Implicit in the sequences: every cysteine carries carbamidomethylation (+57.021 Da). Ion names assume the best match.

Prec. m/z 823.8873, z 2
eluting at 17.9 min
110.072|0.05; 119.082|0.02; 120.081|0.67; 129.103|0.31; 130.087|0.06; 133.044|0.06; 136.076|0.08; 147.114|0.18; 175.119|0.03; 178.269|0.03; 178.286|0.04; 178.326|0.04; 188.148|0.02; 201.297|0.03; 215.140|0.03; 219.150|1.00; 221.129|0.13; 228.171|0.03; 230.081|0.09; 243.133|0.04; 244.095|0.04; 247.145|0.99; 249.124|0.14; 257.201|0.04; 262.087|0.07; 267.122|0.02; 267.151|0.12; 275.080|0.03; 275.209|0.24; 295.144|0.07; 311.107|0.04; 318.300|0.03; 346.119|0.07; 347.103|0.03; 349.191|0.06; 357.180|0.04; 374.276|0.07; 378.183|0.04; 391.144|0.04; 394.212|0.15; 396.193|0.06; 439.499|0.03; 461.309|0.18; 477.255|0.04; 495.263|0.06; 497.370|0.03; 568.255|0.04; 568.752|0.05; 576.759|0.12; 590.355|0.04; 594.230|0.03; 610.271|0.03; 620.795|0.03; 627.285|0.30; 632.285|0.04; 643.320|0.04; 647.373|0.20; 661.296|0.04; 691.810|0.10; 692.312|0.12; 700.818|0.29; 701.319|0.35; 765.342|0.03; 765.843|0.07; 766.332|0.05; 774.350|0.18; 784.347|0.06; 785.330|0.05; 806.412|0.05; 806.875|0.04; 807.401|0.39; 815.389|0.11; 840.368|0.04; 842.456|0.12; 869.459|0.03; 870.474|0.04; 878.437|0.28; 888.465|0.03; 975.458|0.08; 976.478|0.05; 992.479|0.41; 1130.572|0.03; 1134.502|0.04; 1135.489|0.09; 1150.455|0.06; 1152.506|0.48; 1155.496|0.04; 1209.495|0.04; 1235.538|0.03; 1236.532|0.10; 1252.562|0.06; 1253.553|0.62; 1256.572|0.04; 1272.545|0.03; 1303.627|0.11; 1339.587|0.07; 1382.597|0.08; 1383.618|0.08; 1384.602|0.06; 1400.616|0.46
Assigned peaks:
147.114  y_1 +K
275.209  y_2 +K
374.276  y_3 +V
461.309  y_4 +S
590.355  y_5 +E
647.373  y_6 +G
807.401  y_7 +C
878.437  y_8 +A
992.479  y_9 +N
1152.506  y_10 +C
576.759  y_10(2+)
1253.553  y_11 +T
627.285  y_11(2+)
1400.616  y_12 +F
700.818  y_12(2+)
774.350  y_13(2+) +F
247.145  b_2 +VF
394.212  b_3 +F
495.263  b_4 +T
840.368  b_7 +CNA
129.103  y_1-H2O
130.087  y_1-NH3
975.458  y_9-NH3
1134.502  y_10-H2O
1135.489  y_10-NH3
568.255  y_10-NH3(2+)
1235.538  y_11-H2O
1236.532  y_11-NH3
1382.597  y_12-H2O
1383.618  y_12-NH3
691.810  y_12-H2O(2+)
692.312  y_12-NH3(2+)
765.342  y_13-H2O(2+)
765.843  y_13-NH3(2+)
477.255  b_4-H2O
219.150  a_2
221.129  internal-FT-CO
228.171  internal-VK
249.124  internal-FT
262.087  internal-TC
267.151  internal-FF-CO
275.080  internal-CN
295.144  internal-FF
346.119  internal-CNA
347.103  internal-CGE
378.183  internal-FFT-H2O
396.193  internal-FFT
120.081  imm F
133.044  imm C(cam)
568.752  y_10-NH3(2+) iso1
701.319  y_12(2+) iso1
Candidate: VFFTCNACGESVKK [99%]
Calculated monoisotopic mass: 1645.7592 Da; Mass error: +0.5 ppm; Bonds covered: 13 of 13; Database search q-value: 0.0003; Protein's organism: Homo sapiens; Precursor neutral mass: 1645.760 Da; Residues the ladder does not order: none

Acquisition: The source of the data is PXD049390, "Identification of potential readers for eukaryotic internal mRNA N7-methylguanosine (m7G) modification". The sample derives from Homo sapiens. Sample details: strain: HepG2; material: cell lysate; extract: biotinylated RNA probe streptavidin pull-down; fraction: gel band 04. Digested with trypsin. Data were collected on Orbitrap Fusion Lumos.